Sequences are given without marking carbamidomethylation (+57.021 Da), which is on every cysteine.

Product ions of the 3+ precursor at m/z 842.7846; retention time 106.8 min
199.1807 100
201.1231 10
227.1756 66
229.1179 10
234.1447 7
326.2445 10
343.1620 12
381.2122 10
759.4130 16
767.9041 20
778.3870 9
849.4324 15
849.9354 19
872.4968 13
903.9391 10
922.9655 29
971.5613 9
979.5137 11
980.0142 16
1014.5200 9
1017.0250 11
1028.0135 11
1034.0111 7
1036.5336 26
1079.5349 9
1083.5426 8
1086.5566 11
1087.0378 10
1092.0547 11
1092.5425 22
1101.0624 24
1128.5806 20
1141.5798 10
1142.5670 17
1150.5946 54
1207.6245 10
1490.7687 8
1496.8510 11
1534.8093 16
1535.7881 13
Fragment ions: 199.1807 (a2), 227.1756 (b2), 1150.5946 (y19 2+), 922.9655 (y15 2+), 1036.5336 (y17 2+), 1101.0624 (y18 2+), 1092.5425 (y18-NH3 2+), 767.9041 (y13 2+), 849.9354 (y14 2+ isotope), 980.0142 (y16 2+ isotope), 759.4130 (y6), 1534.8093 (y13), 849.4324 (y14 2+), 872.4968 (y7), 343.1620 (internal VEN), 979.5137 (y16 2+), 1017.0250 (b17 2+), 1092.0547 (y18-H2O 2+), 1028.0135 (y17-NH3 2+), 201.1231 (internal VT), 1141.5798 (y19-H2O 2+), 381.2122 (y3), 326.2445 (b3), 229.1179 (internal VE), 971.5613 (y8), 234.1447 (y2)
Possible peptides:
1. IIVENLFYPVTLDVLHQIFSK + a calcium ion in place of two protons (+37.947 Da) (site open), probability 90%
Protein: Polypyrimidine tract-binding protein 1 (PTBP1, P26599)
Protein positions: 186-206
Species: Homo sapiens
Measured neutral mass: 2525.332 Da

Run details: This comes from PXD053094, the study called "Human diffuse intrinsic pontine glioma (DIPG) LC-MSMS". Sample from Homo sapiens. Conditions of this sample: material: anti-Flag immunoprecipitate from whole-cell lysate; extract: Flag affinity pull-down, SDS-PAGE gel bands. For digestion, trypsin was used. These are HCD spectra acquired on Q Exactive HF.